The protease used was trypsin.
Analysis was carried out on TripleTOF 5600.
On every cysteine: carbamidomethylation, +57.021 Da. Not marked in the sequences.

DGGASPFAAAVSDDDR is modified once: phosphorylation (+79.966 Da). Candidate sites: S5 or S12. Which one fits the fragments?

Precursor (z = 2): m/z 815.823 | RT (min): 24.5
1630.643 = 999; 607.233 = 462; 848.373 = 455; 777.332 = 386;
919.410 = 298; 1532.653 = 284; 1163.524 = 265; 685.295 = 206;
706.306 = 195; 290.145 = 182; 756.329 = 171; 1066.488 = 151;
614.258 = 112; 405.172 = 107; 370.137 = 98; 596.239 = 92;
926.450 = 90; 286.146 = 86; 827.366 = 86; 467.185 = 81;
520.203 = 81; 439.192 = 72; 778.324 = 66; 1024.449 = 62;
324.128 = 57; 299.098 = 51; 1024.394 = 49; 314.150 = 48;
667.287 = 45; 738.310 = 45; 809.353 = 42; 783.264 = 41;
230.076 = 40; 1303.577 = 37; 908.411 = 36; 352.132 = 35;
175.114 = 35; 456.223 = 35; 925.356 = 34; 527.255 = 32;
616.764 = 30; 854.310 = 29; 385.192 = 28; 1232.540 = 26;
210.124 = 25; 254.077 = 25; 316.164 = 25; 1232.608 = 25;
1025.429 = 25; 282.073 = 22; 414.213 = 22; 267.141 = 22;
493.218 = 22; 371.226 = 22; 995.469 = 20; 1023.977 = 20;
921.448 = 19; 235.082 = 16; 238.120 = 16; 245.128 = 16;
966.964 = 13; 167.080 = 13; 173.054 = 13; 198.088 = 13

The ions y5 at 607.233, y7 at 777.332 and y8 at 848.373 fit S5 and not S12. The site of modification is S5; the peptide is DGGAS[Phospho]PFAAAVSDDDR.

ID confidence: confident, 99%
Peaks accounted for:
173.054  b2
230.076  b3
245.128  int PF
290.145  y2
316.164  int PFA
370.137  b5-H3PO4
405.172  y3
467.185  b6-H3PO4
520.203  y4
607.233  y5
614.258  b7-H3PO4
685.295  b8-H3PO4
706.306  y6
756.329  b9-H3PO4
777.332  y7
783.264  b8
827.366  b10-H3PO4
848.373  y8
854.310  b9
919.410  y9
925.356  b10
926.450  b11-H3PO4
1024.394  b11
1066.488  y10
1163.524  y11
1232.540  y12-H3PO4
1303.577  y13-H3PO4
1630.643  parent